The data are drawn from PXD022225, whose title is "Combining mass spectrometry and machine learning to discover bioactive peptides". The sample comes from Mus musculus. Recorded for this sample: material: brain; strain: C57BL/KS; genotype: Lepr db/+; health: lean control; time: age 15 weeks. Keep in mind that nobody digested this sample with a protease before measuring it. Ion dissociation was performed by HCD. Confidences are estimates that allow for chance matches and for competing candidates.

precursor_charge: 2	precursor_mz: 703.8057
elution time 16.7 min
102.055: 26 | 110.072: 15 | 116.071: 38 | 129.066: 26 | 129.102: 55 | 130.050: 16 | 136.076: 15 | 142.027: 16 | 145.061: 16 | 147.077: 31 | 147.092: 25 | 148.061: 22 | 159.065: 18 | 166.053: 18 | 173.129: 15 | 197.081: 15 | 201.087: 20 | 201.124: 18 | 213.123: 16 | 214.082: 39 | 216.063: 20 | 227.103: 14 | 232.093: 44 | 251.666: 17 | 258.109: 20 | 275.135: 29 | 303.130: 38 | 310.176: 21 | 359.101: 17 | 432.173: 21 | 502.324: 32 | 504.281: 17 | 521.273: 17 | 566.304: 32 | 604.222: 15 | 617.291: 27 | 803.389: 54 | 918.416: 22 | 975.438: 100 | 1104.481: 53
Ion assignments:
- y1 +P, 116.07
- y5, 617.29
- y7 +VS, 803.39
- y8 +D, 918.42
- y9 +G, 975.44
- y10 +E, 1104.48
- b3 +SSG, 232.09
- b4 +A, 303.13
- b5 +E, 432.17
- b7 +GD, 604.22
- y2-H2O, 227.10
- b3-H2O, 214.08
- a2, 147.08
- a4, 275.14
- int. GA, 129.07
- int. SG, 145.06
- int. AE, 201.09
- int. GAE, 258.11
- immonium E, 102.06
Rank 1: SSGAEGDVSSEREP
Probability: 99%
Alternative assignments: none
Mass error: +0.8 ppm; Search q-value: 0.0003; Protein: D-aminoacyl-tRNA deacylase 1 (Dtd1, Q9DD18); Position in protein: 196-209; Protein's organism: Mus musculus; Stretches of unproven order: S1-G3, V8-S9, S10-E13